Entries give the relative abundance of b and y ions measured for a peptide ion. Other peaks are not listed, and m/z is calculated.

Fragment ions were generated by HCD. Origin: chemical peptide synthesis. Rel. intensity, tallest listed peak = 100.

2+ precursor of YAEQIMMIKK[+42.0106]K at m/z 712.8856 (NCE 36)
- [147.113, 16] y1
- [235.108, 96] b2
- [317.218, 100] y2
- [364.150, 35] b3
- [410.743, 7] y6²⁺
- [445.313, 75] y3
- [492.209, 22] b4
- [531.314, 2] y8²⁺
- [558.397, 44] y4
- [595.835, 3] y9²⁺
- [605.293, 8] b5
- [631.354, 3] y10²⁺
- [689.438, 50] y5
- [736.333, 3] b6
- [820.478, 88] y6
- [867.374, 2] b7
- [933.562, 43] y7
- [1061.621, 11] y8
- [1190.664, 14] y9
- [1261.701, 4] y10

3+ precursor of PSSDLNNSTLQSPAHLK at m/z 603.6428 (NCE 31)
- [147.113, 16] y1
- [185.092, 16] b2
- [260.197, 14] y2
- [272.124, 5] b3
- [283.176, 13] y5²⁺
- [326.692, 8] y6²⁺
- [387.151, 35] b4
- [390.722, 3] y7²⁺
- [397.256, 23] y3
- [447.264, 6] y8²⁺
- [468.293, 9] y4
- [497.788, 3] y9²⁺
- [500.235, 26] b5
- [541.304, 2] y10²⁺
- [565.346, 77] y5
- [614.278, 34] b6
- [652.378, 100] y6
- [728.321, 18] b7
- [769.402, 4] y14²⁺
- [775.366, 3] b15²⁺
- [780.436, 66] y7
- [812.918, 4] y15²⁺
- [815.353, 8] b8
- [856.434, 6] y16²⁺
- [893.520, 56] y8
- [916.401, 15] b9
- [994.568, 29] y9
- [1081.600, 9] y10
- [1157.543, 2] b11
- [1195.643, 5] y11
- [1309.686, 2] y12

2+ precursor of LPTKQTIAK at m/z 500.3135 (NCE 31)
- [147.113, 9] y1
- [211.144, 6] b2
- [218.150, 10] y2
- [312.192, 2] b3
- [331.234, 1] y3
- [344.721, 1] y6²⁺
- [395.245, 6] y7²⁺
- [432.282, 3] y4
- [440.287, 1] b4
- [443.771, 100] y8²⁺
- [560.340, 7] y5
- [669.393, 6] b6
- [688.435, 10] y6
- [782.477, 3] b7
- [789.483, 25] y7
- [853.514, 4] b8
- [886.536, 15] y8

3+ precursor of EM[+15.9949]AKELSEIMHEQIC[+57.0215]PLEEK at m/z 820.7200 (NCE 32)
- [147.113, 48] y1
- [276.155, 75] y2
- [277.085, 41] b2
- [348.122, 13] b3
- [388.186, 4] y6²⁺
- [405.198, 32] y3
- [467.713, 3] b8²⁺
- [518.282, 4] y4
- [524.255, 8] b9²⁺
- [605.260, 12] b5
- [615.335, 100] y5
- [641.808, 68] y10²⁺
- [658.305, 20] b11²⁺
- [707.329, 19] y11²⁺
- [718.344, 8] b6
- [722.826, 30] b12²⁺
- [763.871, 16] y12²⁺
- [775.365, 65] y6
- [786.855, 28] b13²⁺
- [828.392, 8] y13²⁺
- [843.397, 26] b14²⁺
- [871.908, 29] y14²⁺
- [888.450, 37] y7
- [923.413, 24] b15²⁺
- [928.450, 49] y15²⁺
- [934.419, 14] b8
- [992.971, 55] y16²⁺
- [1016.508, 39] y8
- [1028.481, 5] b17²⁺
- [1047.503, 12] b9
- [1057.019, 23] y17²⁺
- [1092.537, 31] y18²⁺
- [1145.551, 57] y9
- [1157.524, 5] b19²⁺
- [1178.543, 19] b10
- [1282.610, 34] y10
- [1413.650, 9] y11

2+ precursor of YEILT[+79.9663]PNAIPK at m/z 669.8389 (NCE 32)
- [147.113, 12] y1
- [244.166, 68] y2
- [293.113, 100] b2
- [357.250, 7] y3
- [406.197, 20] b3
- [428.287, 3] y4
- [467.244, 4] y8²⁺
- [523.786, 2] y9²⁺
- [542.330, 4] y5
- [639.382, 52] y6
- [820.396, 8] y7
- [933.481, 17] y8
- [1046.565, 14] y9

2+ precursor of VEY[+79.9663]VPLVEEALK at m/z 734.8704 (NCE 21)
- [147.113, 2] y1
- [229.118, 24] b2
- [331.234, 1] y3
- [460.277, 2] y4
- [472.148, 31] b3
- [571.216, 69] b4
- [589.319, 12] y5
- [620.815, 2] y10²⁺
- [668.269, 2] b5
- [685.336, 17] y11²⁺
- [688.388, 6] y6
- [781.353, 5] b6
- [801.472, 3] y7
- [880.422, 8] b7
- [898.524, 100] y8
- [997.593, 12] y9
- [1009.464, 2] b8
- [1240.622, 35] y10
- [1322.628, 2] b11

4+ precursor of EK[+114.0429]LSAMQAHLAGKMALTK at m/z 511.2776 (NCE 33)
- [147.113, 42] y1
- [248.160, 52] y2
- [282.165, 9] y5²⁺
- [361.245, 27] y3
- [372.188, 20] b2
- [410.241, 32] y8²⁺
- [432.224, 7] b11³⁺
- [432.282, 72] y4
- [467.256, 44] y13³⁺
- [485.272, 18] b3
- [490.936, 8] y14³⁺
- [519.946, 15] y15³⁺
- [535.313, 83] y10²⁺
- [557.641, 6] y16³⁺
- [561.289, 6] b15³⁺
- [563.322, 47] y5
- [570.832, 80] y11²⁺
- [572.304, 11] b4
- [634.861, 63] y12²⁺
- [643.341, 18] b5
- [700.381, 100] y13²⁺
- [735.900, 67] y14²⁺
- [740.390, 9] b13²⁺
- [748.439, 29] y7
- [774.381, 12] b6
- [779.416, 80] y15²⁺
- [819.476, 60] y8
- [835.958, 11] y16²⁺
- [932.560, 38] y9
- [1069.619, 13] y10
- [1140.656, 10] y11

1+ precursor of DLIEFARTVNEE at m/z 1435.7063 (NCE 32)
- [229.118, 14] b2
- [342.202, 19] b3
- [391.146, 4] y3
- [471.245, 28] b4
- [618.313, 11] b5
- [689.350, 10] b6
- [747.363, 9] y6
- [818.400, 10] y7
- [845.452, 20] b7
- [965.469, 50] y8
- [1094.511, 3] y9
- [1159.611, 10] b10
- [1207.595, 4] y10
- [1288.653, 24] b11
- [1320.679, 100] y11

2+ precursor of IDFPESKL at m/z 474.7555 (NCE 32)
- [132.102, 4] y1
- [229.118, 59] b2
- [260.197, 16] y2
- [287.166, 24] y5²⁺
- [347.229, 37] y3
- [360.700, 12] y6²⁺
- [376.187, 3] b3
- [476.271, 11] y4
- [573.324, 100] y5
- [720.393, 42] y6
- [817.409, 5] b7
- [835.420, 31] y7

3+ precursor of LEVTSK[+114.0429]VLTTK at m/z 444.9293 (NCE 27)
- [147.113, 26] y1
- [243.134, 100] b2
- [248.160, 28] y2
- [342.202, 14] b3
- [349.208, 53] y3
- [402.253, 11] y6²⁺
- [443.250, 8] b4
- [445.769, 26] y7²⁺
- [462.292, 67] y4
- [496.293, 34] y8²⁺
- [545.827, 39] y9²⁺
- [561.361, 54] y5
- [772.420, 4] b6
- [803.499, 12] y6
- [871.488, 5] b7
- [890.531, 37] y7
- [991.578, 22] y8

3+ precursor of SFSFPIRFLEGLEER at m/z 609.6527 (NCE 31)
- [175.119, 5] y1
- [235.108, 19] b2
- [304.162, 9] y2
- [322.140, 6] b3
- [574.807, 2] y9²⁺
- [603.310, 10] y5
- [679.875, 67] y11²⁺
- [732.352, 4] y6
- [753.409, 17] y12²⁺
- [796.925, 100] y13²⁺
- [992.505, 3] y8